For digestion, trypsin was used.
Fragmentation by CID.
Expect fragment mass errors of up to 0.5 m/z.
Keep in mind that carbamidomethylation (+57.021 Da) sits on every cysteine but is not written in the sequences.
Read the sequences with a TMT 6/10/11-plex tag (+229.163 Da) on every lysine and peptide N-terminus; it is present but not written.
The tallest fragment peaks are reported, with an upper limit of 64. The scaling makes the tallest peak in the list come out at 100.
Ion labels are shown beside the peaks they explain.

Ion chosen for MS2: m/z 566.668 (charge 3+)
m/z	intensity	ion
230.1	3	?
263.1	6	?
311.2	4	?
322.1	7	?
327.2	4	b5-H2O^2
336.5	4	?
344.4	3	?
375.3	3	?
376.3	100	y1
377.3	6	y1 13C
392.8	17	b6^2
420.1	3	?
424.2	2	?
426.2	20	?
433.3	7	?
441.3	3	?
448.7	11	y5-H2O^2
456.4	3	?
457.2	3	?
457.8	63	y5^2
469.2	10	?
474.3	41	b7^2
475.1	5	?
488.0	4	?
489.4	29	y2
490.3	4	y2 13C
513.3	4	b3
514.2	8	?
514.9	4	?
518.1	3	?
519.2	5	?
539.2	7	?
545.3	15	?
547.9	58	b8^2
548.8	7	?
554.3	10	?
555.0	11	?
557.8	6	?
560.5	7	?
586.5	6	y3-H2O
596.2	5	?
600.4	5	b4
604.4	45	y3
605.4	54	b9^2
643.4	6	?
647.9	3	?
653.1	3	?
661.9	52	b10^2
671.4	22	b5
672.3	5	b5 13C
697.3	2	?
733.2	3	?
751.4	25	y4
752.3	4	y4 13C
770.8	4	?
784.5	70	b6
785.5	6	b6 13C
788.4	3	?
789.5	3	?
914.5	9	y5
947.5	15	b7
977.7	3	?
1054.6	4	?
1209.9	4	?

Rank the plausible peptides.
1) VAISAIYM[+15.9949]DLK - 0.99

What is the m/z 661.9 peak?
m/z 661.9, ion b10^2, the first 10 residues (VAISAIYMDL), charge 2+.

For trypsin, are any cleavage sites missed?
There are none.

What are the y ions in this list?
y1, y2, y3, y4 and y5.

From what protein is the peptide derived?
Exopolyphosphatase PRUNE1 (Prune1, Q8BIW1, Mus musculus), residues 248 to 258.